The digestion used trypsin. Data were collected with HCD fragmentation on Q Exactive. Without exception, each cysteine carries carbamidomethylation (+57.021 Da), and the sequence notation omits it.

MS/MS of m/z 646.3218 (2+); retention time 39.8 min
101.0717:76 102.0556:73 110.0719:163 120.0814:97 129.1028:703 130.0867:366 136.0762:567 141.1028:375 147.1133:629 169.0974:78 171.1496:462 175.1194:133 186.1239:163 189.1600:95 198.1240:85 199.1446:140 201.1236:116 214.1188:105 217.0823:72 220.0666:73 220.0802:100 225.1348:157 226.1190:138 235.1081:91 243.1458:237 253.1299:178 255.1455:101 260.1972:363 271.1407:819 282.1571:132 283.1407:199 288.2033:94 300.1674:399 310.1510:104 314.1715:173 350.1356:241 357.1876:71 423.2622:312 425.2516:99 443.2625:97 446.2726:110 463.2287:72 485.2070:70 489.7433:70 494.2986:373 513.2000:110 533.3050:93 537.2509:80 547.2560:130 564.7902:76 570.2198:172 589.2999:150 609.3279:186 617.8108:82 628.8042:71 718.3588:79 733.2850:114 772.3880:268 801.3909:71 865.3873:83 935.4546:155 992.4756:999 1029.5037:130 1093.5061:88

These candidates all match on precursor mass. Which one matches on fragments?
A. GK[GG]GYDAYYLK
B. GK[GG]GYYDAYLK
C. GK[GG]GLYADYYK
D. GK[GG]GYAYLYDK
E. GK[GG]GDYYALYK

It is B, GK[GG]GYYDAYLK.

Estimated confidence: 99%
Fragment matches:
m/z 129.1028: y1-18
m/z 130.0867: y1-17
m/z 136.0762: immonium Y
m/z 147.1133: y1
m/z 235.1081: int. AY
m/z 260.1972: y2
m/z 282.1571: b2-18
m/z 283.1407: b2-17
m/z 300.1674: b2
m/z 350.1356: int. YDA
m/z 357.1876: b3
m/z 423.2622: y3
m/z 463.2287: int. K[GG]GY
m/z 494.2986: y4
m/z 513.2000: int. YYDA
m/z 609.3279: y5
m/z 617.8108: y9^2
m/z 772.3880: y6
m/z 935.4546: y7
m/z 992.4756: y8